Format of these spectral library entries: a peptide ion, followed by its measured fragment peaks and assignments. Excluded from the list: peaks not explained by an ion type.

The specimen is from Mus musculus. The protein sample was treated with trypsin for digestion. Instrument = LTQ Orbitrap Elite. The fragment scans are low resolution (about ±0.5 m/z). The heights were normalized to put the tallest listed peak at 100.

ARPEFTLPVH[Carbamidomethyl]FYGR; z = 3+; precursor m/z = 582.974
- 395.1: 15 y(3)
- 466.8: 60 y(7) 2+
- 542.2: 50 y(4)
- 543.3: 19 y(4) 13C
- 564.9: 100 y(9)-H2O 2+
- 603.4: 23 b(10) 2+
- 702.4: 17 b(6)
- 736.3: 25 y(5)
- 760.3: 21 y(12) 2+
- 815.4: 28 b(7)
- 816.5: 16 b(7) 13C
- 932.5: 23 y(7)
Est. probability: 0.90